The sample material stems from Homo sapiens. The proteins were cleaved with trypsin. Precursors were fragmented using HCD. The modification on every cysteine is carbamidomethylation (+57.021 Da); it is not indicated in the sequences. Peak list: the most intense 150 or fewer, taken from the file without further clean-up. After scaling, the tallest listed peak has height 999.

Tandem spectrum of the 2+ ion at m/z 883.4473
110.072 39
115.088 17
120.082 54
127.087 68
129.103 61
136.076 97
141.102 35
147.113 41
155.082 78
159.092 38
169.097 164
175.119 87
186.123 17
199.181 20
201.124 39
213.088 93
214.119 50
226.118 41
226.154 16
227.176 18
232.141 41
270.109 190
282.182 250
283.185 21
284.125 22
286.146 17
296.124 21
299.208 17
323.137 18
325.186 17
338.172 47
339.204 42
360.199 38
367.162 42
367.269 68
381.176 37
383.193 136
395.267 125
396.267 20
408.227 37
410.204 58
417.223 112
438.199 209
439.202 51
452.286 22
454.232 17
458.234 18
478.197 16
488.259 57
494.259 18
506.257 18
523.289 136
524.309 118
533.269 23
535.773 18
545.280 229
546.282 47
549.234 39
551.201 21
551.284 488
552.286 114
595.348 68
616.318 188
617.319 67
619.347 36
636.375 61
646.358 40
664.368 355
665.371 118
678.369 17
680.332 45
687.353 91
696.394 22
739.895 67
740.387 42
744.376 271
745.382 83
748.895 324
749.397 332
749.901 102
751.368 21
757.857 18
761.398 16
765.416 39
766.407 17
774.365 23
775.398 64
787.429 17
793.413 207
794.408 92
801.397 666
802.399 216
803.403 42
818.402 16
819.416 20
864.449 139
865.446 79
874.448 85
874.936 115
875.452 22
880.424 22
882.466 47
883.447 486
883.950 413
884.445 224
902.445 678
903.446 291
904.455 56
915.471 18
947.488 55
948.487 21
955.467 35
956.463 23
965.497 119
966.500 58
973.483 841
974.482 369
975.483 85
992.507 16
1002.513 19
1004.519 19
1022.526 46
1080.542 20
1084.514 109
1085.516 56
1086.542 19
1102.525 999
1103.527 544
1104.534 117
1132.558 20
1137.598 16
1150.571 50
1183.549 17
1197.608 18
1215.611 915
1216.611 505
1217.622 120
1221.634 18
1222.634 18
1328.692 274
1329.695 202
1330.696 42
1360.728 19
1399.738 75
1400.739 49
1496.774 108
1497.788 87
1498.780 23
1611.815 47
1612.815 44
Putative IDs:
1. GPDPALLEATGGAAGAGGAGR, probability 0.95
Modified residues: none; Elemental formula: C73H120N24O27; Backbone bonds with an ion: 18 of 20; Organism: Homo sapiens
Labelled peaks: 127.087 is a2, 141.102 is int(PA-CO), 155.082 is b2, 169.097 is int(PA), 175.119 is y1, 199.181 is int(LL-CO), 213.088 is int(PD), 227.176 is int(LL), 232.141 is y2, 270.109 is b3, 282.182 is int(PAL), 283.185 is int(PAL) iso1, 284.125 is int(DPA), 360.199 is y4, 367.162 is b4, 381.176 is int(PDPA), 395.267 is int(PALL), 396.267 is int(PALL) iso1, 410.204 is a5, 417.223 is y5, 438.199 is b5, 439.202 is b5 iso1, 488.259 is y6, 494.259 is int(PDPAL), 523.289 is a6, 524.309 is int(PALLE), 533.269 is b6-H2O, 545.280 is y7, 546.282 is y7 iso1, 551.284 is b6, 552.286 is b6 iso1, 595.348 is int(PALLEA), 616.318 is y8, 617.319 is y8 iso1, 636.375 is a7, 646.358 is b7-H2O, 664.368 is b7, 665.371 is b7 iso1, 687.353 is y9, 739.895 is y18-H2O 2+, 740.387 is y18-NH3 2+, 744.376 is y10, 745.382 is y10 iso1, 748.895 is y18 2+, 749.397 is y18 2+ iso1, 749.901 is y18 2+ iso2, 765.416 is a8, 775.398 is b8-H2O, 793.413 is b8, 801.397 is y11, 802.399 is y11 iso1, 803.403 is y11 iso2, 864.449 is b9, 865.446 is b9 iso1, 874.448 is p-H2O 2+, 874.936 is p-NH3 2+, 883.447 is p 2+, 883.950 is p 2+ iso1, 884.445 is p 2+ iso2, 902.445 is y12, 903.446 is y12 iso1, 904.455 is y12 iso2, 947.488 is b10-H2O, 948.487 is b10-H2O iso1, 955.467 is y13-H2O, 956.463 is y13-H2O iso1, 965.497 is b10, 966.500 is b10 iso1, 973.483 is y13, 974.482 is y13 iso1, 975.483 is y13 iso2, 1022.526 is b11, 1084.514 is y14-H2O, 1085.516 is y14-H2O iso1, 1102.525 is y14, 1103.527 is y14 iso1, 1104.534 is y14 iso2, 1132.558 is b13-H2O, 1150.571 is b13, 1197.608 is y15-H2O, 1215.611 is y15, 1216.611 is y15 iso1, 1217.622 is y15 iso2, 1328.692 is y16, 1329.695 is y16 iso1, 1330.696 is y16 iso2, 1399.738 is y17, 1400.739 is y17 iso1, 1496.774 is y18, 1497.788 is y18 iso1, 1498.780 is y18 iso2, 1611.815 is y19, 1612.815 is y19 iso1